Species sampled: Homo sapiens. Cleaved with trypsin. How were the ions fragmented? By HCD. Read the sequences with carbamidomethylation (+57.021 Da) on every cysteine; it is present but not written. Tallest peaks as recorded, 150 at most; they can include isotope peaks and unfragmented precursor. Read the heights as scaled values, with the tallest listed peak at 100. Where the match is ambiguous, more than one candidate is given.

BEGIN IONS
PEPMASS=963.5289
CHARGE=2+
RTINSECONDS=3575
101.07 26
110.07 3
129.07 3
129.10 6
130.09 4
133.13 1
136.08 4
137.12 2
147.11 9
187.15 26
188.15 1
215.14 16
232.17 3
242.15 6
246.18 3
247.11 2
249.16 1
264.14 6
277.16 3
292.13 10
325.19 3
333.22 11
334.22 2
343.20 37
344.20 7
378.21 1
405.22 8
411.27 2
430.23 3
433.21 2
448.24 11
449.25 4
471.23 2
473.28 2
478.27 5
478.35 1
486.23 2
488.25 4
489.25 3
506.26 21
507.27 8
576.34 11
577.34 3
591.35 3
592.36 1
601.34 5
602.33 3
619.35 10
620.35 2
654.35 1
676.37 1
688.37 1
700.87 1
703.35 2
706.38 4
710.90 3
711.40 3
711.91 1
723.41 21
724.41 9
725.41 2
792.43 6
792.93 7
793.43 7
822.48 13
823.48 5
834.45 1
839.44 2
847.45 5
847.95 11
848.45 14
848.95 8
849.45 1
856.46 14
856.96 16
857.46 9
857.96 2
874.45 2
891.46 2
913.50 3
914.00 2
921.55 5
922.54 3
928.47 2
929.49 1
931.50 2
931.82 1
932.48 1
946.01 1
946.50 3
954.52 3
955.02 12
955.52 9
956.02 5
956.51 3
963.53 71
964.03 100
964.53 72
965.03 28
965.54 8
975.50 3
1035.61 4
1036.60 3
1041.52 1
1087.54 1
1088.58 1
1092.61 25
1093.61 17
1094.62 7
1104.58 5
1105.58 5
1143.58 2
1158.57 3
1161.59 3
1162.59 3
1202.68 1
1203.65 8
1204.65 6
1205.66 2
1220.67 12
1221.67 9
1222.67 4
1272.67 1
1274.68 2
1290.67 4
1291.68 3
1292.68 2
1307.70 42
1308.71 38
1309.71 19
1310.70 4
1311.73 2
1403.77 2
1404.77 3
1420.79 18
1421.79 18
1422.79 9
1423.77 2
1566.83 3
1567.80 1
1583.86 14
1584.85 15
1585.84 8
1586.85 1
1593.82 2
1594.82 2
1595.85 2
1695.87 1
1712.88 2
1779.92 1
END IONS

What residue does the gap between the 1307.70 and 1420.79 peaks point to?
The gap comes to 113.09. The residue that fits is leucine or isoleucine (L/I), residue mass 113.08.

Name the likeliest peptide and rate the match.
TLQYLSQGNVVFKDSVK, 0.99

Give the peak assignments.
147.11,y1 +K
246.18,y2 +V
333.22,y3 +S
448.24,y4 +D
576.34,y5 +K
723.41,y6 +F
822.48,y7 +V
921.55,y8 +V
1092.61,y10 +GN
1220.67,y11 +Q
1307.70,y12 +S
654.35,y12^2
1420.79,y13 +L
710.90,y13^2
1583.86,y14 +Y
792.43,y14^2
856.46,y15^2 +Q
215.14,b2 +TL
343.20,b3 +Q
506.26,b4 +Y
619.35,b5 +L
706.38,b6 +S
834.45,b7 +Q
891.46,b8 +G
1104.58,b10 +NV
1203.65,b11 +V
1593.82,b14 +FKD
1779.92,b16 +SV
129.10,y1-H2O
130.09,y1-NH3
430.23,y4-H2O
1202.68,y11-H2O
1290.67,y12-NH3
1403.77,y13-NH3
1566.83,y14-NH3
847.45,y15-H2O^2
847.95,y15-NH3^2
325.19,b3-H2O
488.25,b4-H2O
601.34,b5-H2O
688.37,b6-H2O
1087.54,b10-NH3
187.15,a2
478.27,a4
591.35,a5
954.52,p-H2O^2
955.02,p-NH3^2
963.53,p^2
242.15,internal-LQ
249.16,internal-YL-CO
264.14,internal-QY-CO
277.16,internal-YL
292.13,internal-QY
405.22,internal-LQY
101.07,imm. Q
136.08,imm. Y
188.15,a2 M+1
334.22,y3 M+1
344.20,b3 M+1
449.25,y4 M+1
489.25,b4-H2O M+1
507.27,b4 M+1
577.34,y5 M+1
592.36,a5 M+1
620.35,b5 M+1
711.40,y13^2 M+1
711.91,y13^2 M+2
724.41,y6 M+1
792.93,y14^2 M+1
793.43,y14^2 M+2
823.48,y7 M+1
848.45,y15-NH3^2 M+1
848.95,y15-NH3^2 M+2
856.96,y15^2 M+1
857.46,y15^2 M+2
857.96,y15^2 M+3
955.52,p-NH3^2 M+1
956.02,p-NH3^2 M+2
964.03,p^2 M+1
964.53,p^2 M+2
965.03,p^2 M+3
1093.61,y10 M+1
1094.62,y10 M+2
1204.65,b11 M+1
1205.66,b11 M+2
1221.67,y11 M+1
1222.67,y11 M+2
1291.68,y12-NH3 M+1
1292.68,y12-NH3 M+2
1308.71,y12 M+1
1309.71,y12 M+2
1404.77,y13-NH3 M+1
1421.79,y13 M+1
1422.79,y13 M+2
1594.82,b14 M+1

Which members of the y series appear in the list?
y1, y2, y3, y4, y5, y6, y7, y8, y10, y11, y12, y13, y14 and y15.